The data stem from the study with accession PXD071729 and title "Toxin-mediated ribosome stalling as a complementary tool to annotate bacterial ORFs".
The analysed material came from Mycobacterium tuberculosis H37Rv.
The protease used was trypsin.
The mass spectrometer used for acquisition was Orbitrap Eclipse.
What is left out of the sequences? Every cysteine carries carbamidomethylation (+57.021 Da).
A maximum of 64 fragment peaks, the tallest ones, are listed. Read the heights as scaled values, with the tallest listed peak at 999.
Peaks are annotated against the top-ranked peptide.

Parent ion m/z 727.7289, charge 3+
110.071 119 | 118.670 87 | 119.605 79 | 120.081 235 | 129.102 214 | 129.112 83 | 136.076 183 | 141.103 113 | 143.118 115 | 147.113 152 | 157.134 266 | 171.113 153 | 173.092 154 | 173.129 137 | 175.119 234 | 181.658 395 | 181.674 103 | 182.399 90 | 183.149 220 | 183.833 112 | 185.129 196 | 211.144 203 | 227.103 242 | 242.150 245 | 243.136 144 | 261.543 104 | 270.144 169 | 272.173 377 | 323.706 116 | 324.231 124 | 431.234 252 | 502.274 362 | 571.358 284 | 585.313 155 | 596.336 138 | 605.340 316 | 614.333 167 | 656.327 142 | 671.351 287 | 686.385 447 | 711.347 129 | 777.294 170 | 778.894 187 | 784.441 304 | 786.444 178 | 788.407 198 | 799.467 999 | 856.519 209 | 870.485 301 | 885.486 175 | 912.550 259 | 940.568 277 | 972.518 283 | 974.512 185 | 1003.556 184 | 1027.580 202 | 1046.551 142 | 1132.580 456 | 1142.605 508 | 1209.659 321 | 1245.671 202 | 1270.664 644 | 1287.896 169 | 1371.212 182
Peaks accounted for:
* 147.113 = y1 +K
* 585.313 = y5
* 799.467 = y7 +TL
* 870.485 = y8 +A
* 1209.659 = y11 +PEL
* 605.340 = y11++
* 614.333 = b6
* 671.351 = b7 +G
* 784.441 = b8 +L
* 885.486 = b9 +T
* 972.518 = b10 +S
* 129.102 = y1-H2O
* 596.336 = y11-H2O++
* 129.112 = a1
* 110.071 = imm H
Proposed sequence: RSEAGIGLTSPELATLMAHVK
Probability: 0.90
Runners-up: nothing close
Theoretical neutral mass: 2180.1623 Da; Mass error: +1.2 ppm; Bond coverage: 9 of 20; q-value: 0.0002; Protein's organism: Mycobacterium tuberculosis
Another precursor seems to contribute: ALGADDIIDTVVPR, charge 2, m/z 727.90; its peaks: y1 175.119, b2 185.129, b3 242.150, y2 272.173, y5 571.358, b7 656.327, y6 686.385, y8 912.550, y9 1027.580, y10 1142.605, y12 1270.664